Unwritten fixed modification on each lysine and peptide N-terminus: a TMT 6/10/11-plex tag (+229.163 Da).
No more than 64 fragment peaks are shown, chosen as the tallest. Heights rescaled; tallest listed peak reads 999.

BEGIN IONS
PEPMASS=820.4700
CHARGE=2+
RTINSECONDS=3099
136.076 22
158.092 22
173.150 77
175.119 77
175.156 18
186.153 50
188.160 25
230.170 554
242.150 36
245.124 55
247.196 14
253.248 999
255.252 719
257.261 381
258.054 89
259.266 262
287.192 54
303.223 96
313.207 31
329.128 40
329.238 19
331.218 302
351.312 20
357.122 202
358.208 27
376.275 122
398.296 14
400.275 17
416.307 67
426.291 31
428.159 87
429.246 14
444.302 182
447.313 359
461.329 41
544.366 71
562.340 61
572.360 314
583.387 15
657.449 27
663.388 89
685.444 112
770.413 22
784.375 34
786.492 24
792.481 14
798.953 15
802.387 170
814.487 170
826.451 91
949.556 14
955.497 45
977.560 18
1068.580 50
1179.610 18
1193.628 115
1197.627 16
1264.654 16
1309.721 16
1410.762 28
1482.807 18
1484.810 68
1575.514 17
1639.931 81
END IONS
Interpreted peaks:
230.17  tag ion
447.31  y2
572.36  b3
331.22  b1
444.30  b2
814.49  b5
376.28  y1
1193.63  b8
685.44  b4
303.22  a1
826.45  y5
663.39  y4
1639.93  precursor
544.37  a3
416.31  a2
562.34  y3
1068.58  y7
955.50  y6
426.29  b2-H2O
657.45  a4
786.49  a5
136.08  imm(Y)
977.56  b6
1179.61  y8-NH3
1309.72  y9
1264.65  b9
949.56  a6
Likeliest peptide: TIQLEYTDAK (prob. 99%)
Modifications: only the fixed ones
Calculated monoisotopic mass: 1638.9234 Da
Explained intensity: 45%
Backbone bonds with an ion: 9 of 9
Measured neutral mass: 1638.925 Da

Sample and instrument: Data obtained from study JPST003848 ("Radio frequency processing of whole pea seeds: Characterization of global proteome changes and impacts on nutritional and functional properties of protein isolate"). Sample origin: Lathyrus oleraceus subsp. oleraceus. Sample details: material: seed protein isolate. The enzyme used for digestion was trypsin. Measured on Q Exactive.